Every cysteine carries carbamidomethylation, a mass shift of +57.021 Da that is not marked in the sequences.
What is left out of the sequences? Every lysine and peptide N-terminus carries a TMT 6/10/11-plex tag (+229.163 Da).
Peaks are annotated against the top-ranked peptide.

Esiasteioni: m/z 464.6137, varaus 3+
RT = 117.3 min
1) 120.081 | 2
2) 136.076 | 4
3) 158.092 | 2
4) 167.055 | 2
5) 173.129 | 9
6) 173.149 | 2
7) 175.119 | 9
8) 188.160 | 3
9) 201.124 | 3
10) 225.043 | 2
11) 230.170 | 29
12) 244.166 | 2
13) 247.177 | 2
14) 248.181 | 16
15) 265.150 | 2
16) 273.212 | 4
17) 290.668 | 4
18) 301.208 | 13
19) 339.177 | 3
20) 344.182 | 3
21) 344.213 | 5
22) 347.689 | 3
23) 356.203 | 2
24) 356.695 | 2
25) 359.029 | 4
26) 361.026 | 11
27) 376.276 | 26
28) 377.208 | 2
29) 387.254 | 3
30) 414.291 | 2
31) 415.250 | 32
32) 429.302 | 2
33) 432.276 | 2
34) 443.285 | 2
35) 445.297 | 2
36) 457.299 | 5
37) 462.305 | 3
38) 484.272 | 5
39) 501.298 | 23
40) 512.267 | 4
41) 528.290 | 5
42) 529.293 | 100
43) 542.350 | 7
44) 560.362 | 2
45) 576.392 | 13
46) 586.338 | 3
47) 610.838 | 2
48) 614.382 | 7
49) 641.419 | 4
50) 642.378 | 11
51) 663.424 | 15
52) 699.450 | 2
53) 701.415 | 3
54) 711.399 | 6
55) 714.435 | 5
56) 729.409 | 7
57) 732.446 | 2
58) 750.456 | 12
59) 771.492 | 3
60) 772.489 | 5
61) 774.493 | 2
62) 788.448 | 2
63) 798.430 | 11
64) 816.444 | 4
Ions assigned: 376.276 (y_1) | 576.392 (y_3) | 663.424 (y_4) | 750.456 (y_5) | 432.276 (y_6(2+)) | 301.208 (b_1) | 415.250 (b_2) | 529.293 (b_3) | 642.378 (b_4) | 729.409 (b_5) | 816.444 (b_6) | 445.297 (y_2-18) | 732.446 (y_5-18) | 512.267 (b_3-17) | 711.399 (b_5-18) | 798.430 (b_6-18) | 273.212 (a_1) | 387.254 (a_2) | 501.298 (a_3) | 614.382 (a_4) | 701.415 (a_5) | 788.448 (a_6) | 173.129 (int LS-28) | 201.124 (int LS) | 230.170 (cleaved tag)
Possible identities:
#1 ANNLSSLSK: 99%
Calculated mass: 1390.8186 Da | Explained intensity: 71% | Cleavages seen: 7 of 8 | Protein match: Vesicle-trafficking protein SEC22b (SEC22B, O75396) | Observed mass: 1390.819 Da

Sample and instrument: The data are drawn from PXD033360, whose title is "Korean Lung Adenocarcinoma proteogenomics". The sample is from Homo sapiens. Experimental condition: material: lung tissue; clinical group: never-smoker lung adenocarcinoma without EGFR or ALK alteration; extract: tryptic peptides, high-pH reversed-phase fraction, global proteome; fraction: 10. Proteins were cut into peptides with trypsin. These are HCD spectra acquired on Q Exactive.